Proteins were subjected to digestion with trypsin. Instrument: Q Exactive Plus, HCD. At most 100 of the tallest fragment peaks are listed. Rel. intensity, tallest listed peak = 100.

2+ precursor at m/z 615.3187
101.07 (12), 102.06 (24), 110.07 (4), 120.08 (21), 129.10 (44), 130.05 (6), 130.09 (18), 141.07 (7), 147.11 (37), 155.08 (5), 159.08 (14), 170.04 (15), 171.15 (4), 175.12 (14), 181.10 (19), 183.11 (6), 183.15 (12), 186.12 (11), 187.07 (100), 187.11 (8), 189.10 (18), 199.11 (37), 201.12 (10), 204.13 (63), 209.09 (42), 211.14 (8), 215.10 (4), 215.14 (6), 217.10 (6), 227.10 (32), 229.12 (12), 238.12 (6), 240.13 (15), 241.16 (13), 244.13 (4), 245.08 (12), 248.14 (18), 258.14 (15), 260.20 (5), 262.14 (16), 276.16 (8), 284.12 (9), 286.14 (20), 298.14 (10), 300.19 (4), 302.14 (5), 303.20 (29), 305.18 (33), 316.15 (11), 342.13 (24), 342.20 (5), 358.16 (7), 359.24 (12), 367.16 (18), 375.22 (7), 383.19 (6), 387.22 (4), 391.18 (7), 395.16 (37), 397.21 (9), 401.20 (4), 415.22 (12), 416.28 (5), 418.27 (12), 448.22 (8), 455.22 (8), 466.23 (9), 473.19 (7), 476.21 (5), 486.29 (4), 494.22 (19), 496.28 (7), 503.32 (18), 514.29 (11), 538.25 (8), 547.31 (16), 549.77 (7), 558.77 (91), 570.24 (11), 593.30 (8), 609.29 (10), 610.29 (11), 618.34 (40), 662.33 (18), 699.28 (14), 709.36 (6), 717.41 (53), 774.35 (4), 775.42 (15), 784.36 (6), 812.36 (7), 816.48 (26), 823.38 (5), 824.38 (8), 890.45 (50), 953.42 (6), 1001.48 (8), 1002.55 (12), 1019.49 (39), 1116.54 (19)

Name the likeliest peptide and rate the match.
{"IPEDLDEITGK": "99%"}

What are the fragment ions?
y(1) 147.11, y(2) 204.13, y(3) 305.18, y(4) 418.27, y(5) 547.31, y(6) 662.33, y(7) 775.42, y(8) 890.45, y(9) 1019.49, y(10) 1116.54, y(10)++ 558.77, b(2) 211.14, y(1)-H2O 129.10, y(1)-NH3 130.09, y(2)-H2O 186.12, y(2)-NH3 187.11, y(9)-H2O 1001.48, y(10)-H2O++ 549.77, a(2) 183.15, internal-PED 342.13, internal-EDL 358.16, internal-EITG 401.20, internal-EDLD 473.19, internal-PEDLD 570.24, internal-PEDLDE 699.28, Imm-E 102.06

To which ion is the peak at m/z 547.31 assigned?
The peak at m/z 547.31 is y(5): the last 5 residues (EITGK), charge 1+.

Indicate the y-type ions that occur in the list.
y1, y2, y3, y4, y5, y6, y7, y8, y9 and y10.

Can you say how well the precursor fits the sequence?
A theoretical m/z of 615.3166 puts the error at +3.4 ppm.